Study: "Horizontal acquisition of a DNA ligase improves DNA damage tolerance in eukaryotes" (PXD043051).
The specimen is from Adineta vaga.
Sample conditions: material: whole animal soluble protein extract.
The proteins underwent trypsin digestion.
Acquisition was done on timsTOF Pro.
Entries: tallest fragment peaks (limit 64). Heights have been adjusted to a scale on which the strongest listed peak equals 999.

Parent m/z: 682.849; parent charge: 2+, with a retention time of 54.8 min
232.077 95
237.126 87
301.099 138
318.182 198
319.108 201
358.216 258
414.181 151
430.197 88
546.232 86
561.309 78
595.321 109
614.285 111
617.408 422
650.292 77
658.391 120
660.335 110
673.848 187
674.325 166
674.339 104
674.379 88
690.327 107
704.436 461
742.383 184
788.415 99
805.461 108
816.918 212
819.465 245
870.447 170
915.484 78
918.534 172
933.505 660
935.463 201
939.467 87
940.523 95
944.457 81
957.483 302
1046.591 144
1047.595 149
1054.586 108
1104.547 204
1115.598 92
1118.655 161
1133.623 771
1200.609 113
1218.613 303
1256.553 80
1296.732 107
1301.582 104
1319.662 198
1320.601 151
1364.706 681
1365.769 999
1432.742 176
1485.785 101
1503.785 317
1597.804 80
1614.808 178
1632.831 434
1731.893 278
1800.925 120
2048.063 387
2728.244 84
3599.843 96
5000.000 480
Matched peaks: 617.408 y5 | 704.436 y6 | 819.465 y7 | 933.505 y8 | 1046.591 y9 | 1133.623 y10 | 232.077 b2 | 319.108 b3 | 546.232 b5 | 301.099 b3-H2O | 414.181 b4-H2O | 673.848 prec-H2O 2+ | 674.339 prec-NH3 2+ | 358.216 int(PLF) | 430.197 int(SLND) | 1047.595 y9 M+1
Interpretation: C[Carbamidomethyl]ASLNDSPLFIK - confident
Modified residues: carbamidomethylation on C1; Calculated monoisotopic mass: 1363.6806 Da; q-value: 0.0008; From protein: Ferrochelatase (EDS130_LOCUS17343, A0A814KAQ5); Protein positions: 365-376